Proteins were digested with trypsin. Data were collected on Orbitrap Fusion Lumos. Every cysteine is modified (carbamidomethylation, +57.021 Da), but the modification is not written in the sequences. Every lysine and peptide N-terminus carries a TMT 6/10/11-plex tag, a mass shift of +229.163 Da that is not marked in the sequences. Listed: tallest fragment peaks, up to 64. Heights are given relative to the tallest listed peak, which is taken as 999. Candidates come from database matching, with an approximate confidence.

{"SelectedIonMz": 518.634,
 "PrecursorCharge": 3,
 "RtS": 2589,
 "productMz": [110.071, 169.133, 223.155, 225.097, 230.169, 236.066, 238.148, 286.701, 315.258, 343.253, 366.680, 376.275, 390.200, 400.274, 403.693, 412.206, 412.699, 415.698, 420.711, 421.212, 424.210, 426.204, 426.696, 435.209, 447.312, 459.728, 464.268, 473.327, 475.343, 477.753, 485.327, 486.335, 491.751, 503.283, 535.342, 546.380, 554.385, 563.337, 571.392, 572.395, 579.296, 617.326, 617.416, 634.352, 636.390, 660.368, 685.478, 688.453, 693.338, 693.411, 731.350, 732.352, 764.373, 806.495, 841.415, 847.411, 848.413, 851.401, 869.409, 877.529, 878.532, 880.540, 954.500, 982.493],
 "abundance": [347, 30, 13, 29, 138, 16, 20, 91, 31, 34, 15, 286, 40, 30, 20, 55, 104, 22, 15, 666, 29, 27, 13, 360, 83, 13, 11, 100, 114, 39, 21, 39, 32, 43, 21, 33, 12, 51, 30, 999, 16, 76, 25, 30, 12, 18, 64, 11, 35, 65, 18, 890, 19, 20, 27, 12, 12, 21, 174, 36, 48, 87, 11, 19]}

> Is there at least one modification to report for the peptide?
None.

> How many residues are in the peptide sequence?
Number of residues: 9.

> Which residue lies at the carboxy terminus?
K = lysine.

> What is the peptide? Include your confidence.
{"CINDHLPVK": "99%"}

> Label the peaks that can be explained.
y3 (572.40) | b4 (732.35) | b5(2+) (435.21) | immonium H (110.07) | y1 (376.28) | b5 (869.41) | tag ion (230.17) | y2 (475.34) | y3(2+) (286.70) | b3 (617.33) | y4 (685.48) | b2 (503.28) | b1 (390.20) | b6(2+) (491.75) | b5-H2O(2+) (426.20) | a5 (841.42) | b5-H2O (851.40) | b6 (982.49) | b5-NH3(2+) (426.70) | y3-H2O (554.39) | a6 (954.50)

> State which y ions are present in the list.
y1, y2, y3 and y4.

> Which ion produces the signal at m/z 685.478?
m/z 685.478 is y4: the last 4 residues (LPVK), charge 1+.